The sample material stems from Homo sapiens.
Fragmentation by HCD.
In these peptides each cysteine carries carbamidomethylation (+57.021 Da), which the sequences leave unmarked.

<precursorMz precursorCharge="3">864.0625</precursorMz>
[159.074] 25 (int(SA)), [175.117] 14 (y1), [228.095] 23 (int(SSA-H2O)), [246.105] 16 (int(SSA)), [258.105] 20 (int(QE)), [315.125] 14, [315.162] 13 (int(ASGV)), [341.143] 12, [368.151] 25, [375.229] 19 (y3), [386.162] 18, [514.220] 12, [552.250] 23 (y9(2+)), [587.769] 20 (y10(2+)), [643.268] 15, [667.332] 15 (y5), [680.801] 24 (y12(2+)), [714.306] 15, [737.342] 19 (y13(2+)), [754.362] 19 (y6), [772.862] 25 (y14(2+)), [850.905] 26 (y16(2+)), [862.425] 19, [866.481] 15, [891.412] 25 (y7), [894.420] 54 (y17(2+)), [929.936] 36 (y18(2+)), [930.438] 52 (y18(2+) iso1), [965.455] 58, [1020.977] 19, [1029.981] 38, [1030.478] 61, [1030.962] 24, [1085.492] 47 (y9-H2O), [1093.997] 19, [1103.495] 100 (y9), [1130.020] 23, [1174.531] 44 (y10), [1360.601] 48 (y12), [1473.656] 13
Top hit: (+43.01)-GSSAQEEASGVALGEAPDHSYESLR
Confidence: good, 90%
Modifications: carbamylation on the N-terminus
Calculated mass: 2589.1579 Da
Precursor mass error: +3.0 ppm
Explained intensity: 64%
Bonds covered: 13 of 24
Species: Homo sapiens
Order not fixed by the main ion series: G1-E7, G10-V11, G14-E15, P17-D18, Y21-E22, S23-L24